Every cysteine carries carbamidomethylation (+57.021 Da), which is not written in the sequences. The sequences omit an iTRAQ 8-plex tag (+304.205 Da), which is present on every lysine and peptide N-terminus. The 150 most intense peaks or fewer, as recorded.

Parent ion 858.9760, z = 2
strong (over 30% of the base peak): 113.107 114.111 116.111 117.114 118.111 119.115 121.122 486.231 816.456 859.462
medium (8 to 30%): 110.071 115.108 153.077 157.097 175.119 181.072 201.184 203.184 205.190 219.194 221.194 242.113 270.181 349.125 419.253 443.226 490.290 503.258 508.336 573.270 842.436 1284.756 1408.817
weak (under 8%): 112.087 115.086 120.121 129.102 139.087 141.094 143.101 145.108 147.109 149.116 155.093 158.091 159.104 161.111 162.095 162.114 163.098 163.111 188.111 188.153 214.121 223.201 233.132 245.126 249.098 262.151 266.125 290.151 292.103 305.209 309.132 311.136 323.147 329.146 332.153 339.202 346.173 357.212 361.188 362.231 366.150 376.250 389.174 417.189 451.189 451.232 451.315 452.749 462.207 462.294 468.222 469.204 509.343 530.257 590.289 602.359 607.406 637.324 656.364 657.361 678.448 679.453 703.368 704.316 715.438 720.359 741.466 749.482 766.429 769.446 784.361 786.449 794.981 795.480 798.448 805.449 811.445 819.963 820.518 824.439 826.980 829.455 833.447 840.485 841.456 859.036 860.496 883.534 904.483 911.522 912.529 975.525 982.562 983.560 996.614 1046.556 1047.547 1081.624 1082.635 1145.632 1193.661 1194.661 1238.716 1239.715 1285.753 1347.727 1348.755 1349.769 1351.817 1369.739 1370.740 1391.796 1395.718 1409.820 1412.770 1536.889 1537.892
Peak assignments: 121.122: reporter, 113.107: reporter, 114.111: reporter, 117.114: reporter, 116.111: reporter, 118.111: reporter, 119.115: reporter, 115.108: reporter, 508.336: y2, 490.290: b3, 419.253: b2, 607.406: y3, 305.209: tag ion, 820.518: y6, 362.231: b1, 678.448: y4, 720.359: b5-CH4SO, 451.315: y1, 749.482: y5, 462.294: a3, 1046.556: b9-CH4SO, 904.483: b7-CH4SO, 637.324: b4, 833.447: b6-CH4SO, 120.121: reporter, 679.453: y4 iso1, 826.980: precursor-CH4SO++, 784.361: b5, 509.343: y2 iso1
Candidate peptides:
1. GGAM(ox)M(ox)IAAAVGK 90%
Modifications: oxidation on M4 and oxidation on M5 | Elemental formula: C59[13C]14H129N19[15N]2O21S2 | Theoretical neutral mass: 1715.9524 Da | Error: -8.7 ppm | Share of listed intensity explained: 37% | Bond coverage: 11 of 11 | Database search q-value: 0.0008 | Protein's organism: Phaeodactylum tricornutum

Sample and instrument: The origin of the sample is Phaeodactylum tricornutum. Sample conditions: material: cells. Digestion protease: trypsin. Instrument | LTQ Orbitrap Velos.